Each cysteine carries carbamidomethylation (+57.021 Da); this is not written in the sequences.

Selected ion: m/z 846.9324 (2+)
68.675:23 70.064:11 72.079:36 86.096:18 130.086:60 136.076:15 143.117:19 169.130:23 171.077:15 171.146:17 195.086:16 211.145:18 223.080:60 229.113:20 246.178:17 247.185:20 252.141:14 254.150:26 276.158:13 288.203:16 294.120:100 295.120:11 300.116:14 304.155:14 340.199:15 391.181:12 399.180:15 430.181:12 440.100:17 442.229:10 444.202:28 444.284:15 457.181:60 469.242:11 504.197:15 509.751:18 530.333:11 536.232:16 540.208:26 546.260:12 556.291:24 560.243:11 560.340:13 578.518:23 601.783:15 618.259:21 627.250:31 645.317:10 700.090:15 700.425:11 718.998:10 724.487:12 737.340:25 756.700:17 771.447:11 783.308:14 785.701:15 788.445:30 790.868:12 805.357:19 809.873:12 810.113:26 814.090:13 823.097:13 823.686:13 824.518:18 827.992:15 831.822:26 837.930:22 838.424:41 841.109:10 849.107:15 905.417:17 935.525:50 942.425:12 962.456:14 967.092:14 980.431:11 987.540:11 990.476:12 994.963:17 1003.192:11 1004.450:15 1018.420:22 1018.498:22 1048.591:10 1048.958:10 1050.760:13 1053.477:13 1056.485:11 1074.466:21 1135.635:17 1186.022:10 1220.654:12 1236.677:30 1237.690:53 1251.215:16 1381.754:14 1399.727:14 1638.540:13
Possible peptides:
- [Formyl]-GHAYTSLFIDSQVVK 90%
Chemical formula: C77H117N19O24; Calculated mass: 1691.8519 Da; Precursor error: -1.0 ppm; Matched intensity: 39%; Bonds covered: 10 of 14; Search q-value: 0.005; From protein: Nitrous-oxide reductase (nosZ, I3R9L6); Species: Haloferax mediterranei; Order not shown by the fragments: G1-H2, S11-V13, V14-K15
Peak labels:
294.120  b3
130.086  y1-NH3
457.181  b4
223.080  b2
935.525  y8
838.424  precursor-NH3++
72.079  Imm-V
627.250  b6-H2O
788.445  y7
1236.677  y11
444.202  b8-H2O++
837.930  precursor-H2O++
1018.498  b9
86.096  Imm-L/I
509.751  b9++
905.417  b8
246.178  y2
1135.635  y10
195.086  a2
136.076  Imm-Y
601.783  b11-H2O++
1399.727  y12
1381.754  y12-H2O
560.340  y5
1048.591  y9

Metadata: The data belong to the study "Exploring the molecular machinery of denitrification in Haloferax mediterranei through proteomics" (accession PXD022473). Sample origin: Haloferax mediterranei ATCC 33500. The sample: strain: R-4 (ATCC 33500); material: membrane fraction (detergent micelles); genotype: wild type; treatment: anaerobic with 50 mM nitrate (denitrifying); time: 6 days anaerobic incubation; medium: 20% salt water with 0.5% yeast extract; extract: Triton X-100 solubilised membrane proteins; method: reversed-phase peptide LC, positive ESI QTOF, Auto MS/MS. Digest: trypsin. Fragmentation used: CID.